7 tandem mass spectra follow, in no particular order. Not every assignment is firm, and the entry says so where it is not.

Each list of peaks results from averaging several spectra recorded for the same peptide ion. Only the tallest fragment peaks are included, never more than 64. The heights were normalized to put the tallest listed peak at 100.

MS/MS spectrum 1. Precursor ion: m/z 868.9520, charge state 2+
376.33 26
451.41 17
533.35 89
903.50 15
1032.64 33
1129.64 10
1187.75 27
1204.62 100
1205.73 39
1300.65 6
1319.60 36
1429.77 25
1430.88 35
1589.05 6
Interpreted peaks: [(1204.62, "y11"), (1319.60, "y12 +D"), (533.35, "b2 +(+304.21)-LD"), (903.50, "b6"), (1032.64, "b7 +E"), (1129.64, "b8-NH3"), (1429.77, "b11-H2O"), (1205.73, "y11 M+1")]
Rank 1: (+304.21)-LDSIGLENTEAN(+0.98)R
Estimated confidence: 50%
Other possibilities: (+304.21)-LDSIGLEN(+0.98)TEANR, 40%
The site of the modification is ambiguous.

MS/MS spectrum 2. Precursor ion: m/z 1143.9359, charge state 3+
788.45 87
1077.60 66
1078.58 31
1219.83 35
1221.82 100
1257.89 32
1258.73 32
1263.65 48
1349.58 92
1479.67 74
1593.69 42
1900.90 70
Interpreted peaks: [(788.45, "y8"), (1349.58, "y12"), (1593.69, "y14 +DE"), (1900.90, "y17 +GSY"), (1257.89, "b17(2+)")]
Rank 1: (+304.21)-VDK(+304.21)GLVPLVGSYDESWC(+57.02)QGLDGLASR
Estimated confidence: 60%

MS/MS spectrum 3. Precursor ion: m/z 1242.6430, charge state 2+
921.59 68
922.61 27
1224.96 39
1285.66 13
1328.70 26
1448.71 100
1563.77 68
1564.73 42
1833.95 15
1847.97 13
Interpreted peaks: [(1285.66, "y8"), (1448.71, "y9 +Y"), (1563.77, "y10 +D"), (921.59, "b6"), (1328.70, "b9 +DYE"), (922.61, "b6 M+1"), (1564.73, "y10 M+1")]
Rank 1: (+304.21)-LSFVAVDYEQEMETSK(+304.21)
Estimated confidence: 90%
Share of listed intensity explained: 84%

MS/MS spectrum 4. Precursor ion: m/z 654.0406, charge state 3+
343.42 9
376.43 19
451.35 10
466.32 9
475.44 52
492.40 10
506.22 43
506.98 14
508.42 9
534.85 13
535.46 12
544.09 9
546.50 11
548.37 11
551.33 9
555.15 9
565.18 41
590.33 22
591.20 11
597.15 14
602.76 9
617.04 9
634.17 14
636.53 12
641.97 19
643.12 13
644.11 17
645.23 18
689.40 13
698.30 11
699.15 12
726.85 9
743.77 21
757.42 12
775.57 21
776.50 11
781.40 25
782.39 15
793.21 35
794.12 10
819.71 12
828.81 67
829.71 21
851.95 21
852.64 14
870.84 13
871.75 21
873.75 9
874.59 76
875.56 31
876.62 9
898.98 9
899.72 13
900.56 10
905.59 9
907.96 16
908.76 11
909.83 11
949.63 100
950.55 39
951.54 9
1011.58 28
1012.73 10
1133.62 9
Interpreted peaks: [(451.35, "y1 +K(+304.21)"), (508.42, "y2 +G"), (565.18, "y3 +G"), (781.40, "y5 +SE"), (852.64, "y6 +A"), (949.63, "y7 +P"), (544.09, "y8(2+) +H"), (743.77, "y13(2+)"), (793.21, "y14(2+) +V"), (376.43, "b1 +(+304.21)-A"), (546.50, "b3 +VA"), (775.57, "b6 +ASA"), (874.59, "b7 +V"), (1011.58, "b8 +H"), (506.22, "b8(2+)"), (555.15, "b9(2+) +P"), (634.17, "b11(2+) +AS"), (475.44, "b2 or y7(2+)"), (776.50, "b6 M+1"), (782.39, "y5 M+1"), (875.56, "b7 M+1"), (950.55, "y7 M+1"), (1012.73, "b8 M+1")]
Rank 1: (+304.21)-AVAASAVHPASEGGK(+304.21)
Estimated confidence: 99%
Share of listed intensity explained: 53%

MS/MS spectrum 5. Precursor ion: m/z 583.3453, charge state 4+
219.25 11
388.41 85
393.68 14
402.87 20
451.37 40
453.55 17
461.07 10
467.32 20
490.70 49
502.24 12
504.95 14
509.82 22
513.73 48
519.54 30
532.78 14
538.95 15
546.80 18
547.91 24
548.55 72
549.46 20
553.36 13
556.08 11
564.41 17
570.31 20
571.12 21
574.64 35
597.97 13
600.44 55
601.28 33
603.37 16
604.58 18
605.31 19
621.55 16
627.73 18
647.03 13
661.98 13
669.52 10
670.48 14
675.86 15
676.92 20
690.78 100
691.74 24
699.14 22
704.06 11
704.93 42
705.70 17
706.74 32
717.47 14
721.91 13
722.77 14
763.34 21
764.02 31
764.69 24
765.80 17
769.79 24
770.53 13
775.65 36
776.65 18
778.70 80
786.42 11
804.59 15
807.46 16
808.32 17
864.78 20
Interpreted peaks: [(451.37, "y1 +K(+304.21)"), (564.41, "y2 +L"), (621.55, "y3 +G"), (775.65, "y5 +PG"), (388.41, "y5(2+)"), (661.98, "y7(2+) +DK(+304.21)"), (690.78, "y8(2+) +G"), (764.02, "y9(2+) +F"), (864.78, "y11(2+) +NS"), (603.37, "b3 +(+304.21)-GQI"), (717.47, "b4 +N"), (804.59, "b5 +S"), (504.95, "b7(2+) +FG"), (778.70, "b9(2+) +DK(+304.21)"), (604.58, "y6(2+) or y3-NH3"), (776.65, "y5 M+1")]
Rank 1: (+304.21)-GQINSFGDK(+304.21)PGGLK(+304.21)
Estimated confidence: 99%
Share of listed intensity explained: 34%

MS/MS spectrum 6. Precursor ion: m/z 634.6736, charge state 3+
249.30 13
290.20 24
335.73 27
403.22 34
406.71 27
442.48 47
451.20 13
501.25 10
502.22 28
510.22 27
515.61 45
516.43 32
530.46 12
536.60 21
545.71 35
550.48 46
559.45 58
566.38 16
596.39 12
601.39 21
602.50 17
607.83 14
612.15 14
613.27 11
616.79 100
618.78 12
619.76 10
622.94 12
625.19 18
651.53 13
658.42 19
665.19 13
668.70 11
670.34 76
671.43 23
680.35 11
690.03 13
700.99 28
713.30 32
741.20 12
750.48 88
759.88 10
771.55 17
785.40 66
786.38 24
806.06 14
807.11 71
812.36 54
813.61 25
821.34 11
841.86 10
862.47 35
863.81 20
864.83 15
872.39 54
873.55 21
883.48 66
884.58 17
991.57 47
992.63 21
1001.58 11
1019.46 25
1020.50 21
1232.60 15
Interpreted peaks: [(290.20, "y2 +DR"), (403.22, "y3 +I"), (502.22, "y4 +V"), (670.34, "y6 +PA"), (335.73, "y6(2+)"), (785.40, "y7 +D"), (872.39, "y8 +S"), (1019.46, "y9 +F"), (510.22, "y9(2+)"), (545.71, "y10(2+) +A"), (668.70, "y12(2+) +FV"), (566.38, "b3 +(+304.21)-GFG"), (713.30, "b4 +F"), (812.36, "b5 +V"), (883.48, "b6 +A"), (515.61, "b7(2+) +F"), (559.45, "b8(2+) +S"), (1232.60, "b9 +D"), (616.79, "b9(2+)"), (700.99, "b11(2+) +PA"), (750.48, "b12(2+) +V"), (807.11, "b13(2+) +I"), (550.48, "b8-H2O(2+)"), (607.83, "b9-H2O(2+)"), (671.43, "y6 M+1"), (786.38, "y7 M+1"), (873.55, "y8 M+1"), (884.58, "b6 M+1")]
Rank 1: (+304.21)-GFGFVAFSDPAVIDR
Estimated confidence: 99%
Share of listed intensity explained: 64%

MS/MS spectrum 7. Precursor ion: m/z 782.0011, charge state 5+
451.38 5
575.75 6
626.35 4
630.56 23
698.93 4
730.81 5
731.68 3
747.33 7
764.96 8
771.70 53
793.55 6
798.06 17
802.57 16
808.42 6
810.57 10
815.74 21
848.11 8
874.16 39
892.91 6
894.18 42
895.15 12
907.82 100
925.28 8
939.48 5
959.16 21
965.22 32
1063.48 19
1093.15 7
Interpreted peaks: [(747.33, "y6"), (730.81, "y11(2+)"), (815.74, "y13(2+) +IG"), (894.18, "y15(2+) +GV"), (874.16, "y23(3+)"), (907.82, "y24(3+) +T"), (965.22, "y26(3+) +TA"), (1093.15, "y30(3+)"), (630.56, "b3 +(+304.21)-LVL"), (925.28, "y25-H2O(3+)")]
Rank 1: (+304.21)-LVLASPETATDADYAAILGVIGHEYFHNWTGNR
Estimated confidence: 90%
Share of listed intensity explained: 58%

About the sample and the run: The sample material stems from Arabidopsis thaliana. MS/MS fragmentation: CID. MS2 resolution: low (0.5 m/z tolerance).